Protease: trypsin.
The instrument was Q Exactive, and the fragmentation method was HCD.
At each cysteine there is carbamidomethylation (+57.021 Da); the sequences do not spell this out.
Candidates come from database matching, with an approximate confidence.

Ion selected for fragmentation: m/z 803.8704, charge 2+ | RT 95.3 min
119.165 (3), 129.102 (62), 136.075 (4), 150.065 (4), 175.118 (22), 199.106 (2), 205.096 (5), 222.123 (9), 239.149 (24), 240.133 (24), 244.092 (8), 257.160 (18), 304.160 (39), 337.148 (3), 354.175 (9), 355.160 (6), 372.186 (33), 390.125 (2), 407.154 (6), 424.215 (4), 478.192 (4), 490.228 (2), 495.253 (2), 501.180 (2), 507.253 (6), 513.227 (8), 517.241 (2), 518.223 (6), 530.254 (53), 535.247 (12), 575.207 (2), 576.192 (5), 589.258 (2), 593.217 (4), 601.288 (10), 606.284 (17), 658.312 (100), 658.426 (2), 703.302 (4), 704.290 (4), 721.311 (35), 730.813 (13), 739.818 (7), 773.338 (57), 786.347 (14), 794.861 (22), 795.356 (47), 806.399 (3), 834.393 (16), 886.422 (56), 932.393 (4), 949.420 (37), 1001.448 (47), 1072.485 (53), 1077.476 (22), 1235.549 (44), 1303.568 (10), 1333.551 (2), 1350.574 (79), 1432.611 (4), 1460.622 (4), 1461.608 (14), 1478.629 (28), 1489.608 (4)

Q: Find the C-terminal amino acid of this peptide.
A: Arginine, symbol R.

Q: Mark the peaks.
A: 175.118 = y1 +R, 304.160 = y2 +E, 530.254 = y4 +PE, 601.288 = y5 +A, 658.312 = y6 +G, 773.338 = y7 +D, 886.422 = y8 +I, 1001.448 = y9 +D, 1072.485 = y10 +A, 1235.549 = y11 +Y, 1350.574 = y12 +D, 1478.629 = y13 +Q, 739.818 = y13(2+), 257.160 = b2 +KQ, 372.186 = b3 +D, 535.247 = b4 +Y, 606.284 = b5 +A, 721.311 = b6 +D, 834.393 = b7 +I, 949.420 = b8 +D, 1077.476 = b10 +GA, 1303.568 = b12 +PE, 1432.611 = b13 +E, 513.227 = y4-17, 1333.551 = y12-17, 1460.622 = y13-18, 1461.608 = y13-17, 730.813 = y13-18(2+), 239.149 = b2-18, 240.133 = b2-17, 354.175 = b3-18, 355.160 = b3-17, 517.241 = b4-18, 518.223 = b4-17, 589.258 = b5-17, 703.302 = b6-18, 704.290 = b6-17, 932.393 = b8-17, 507.253 = a4, 806.399 = a7, 794.861 = p-18(2+), 795.356 = p-17(2+), 244.092 = int. QD, 407.154 = int. QDY, 478.192 = int. QDYA, 136.075 = Y immonium

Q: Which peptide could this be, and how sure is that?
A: KQDYADIDGAPEER, 99%

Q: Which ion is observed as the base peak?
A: Peak at m/z 658.312, assigned y6: the last 6 residues (GAPEER), charge 1+.

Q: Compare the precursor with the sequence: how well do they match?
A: theoretical_mz=803.8708; error=-0.5 ppm.

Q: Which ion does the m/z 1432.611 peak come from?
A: m/z 1432.611 is labelled b13, which refers to the first 13 residues (KQDYADIDGAPEE), charge 1+.

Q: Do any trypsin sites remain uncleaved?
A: Cleavage did not occur after K1; the total is 1.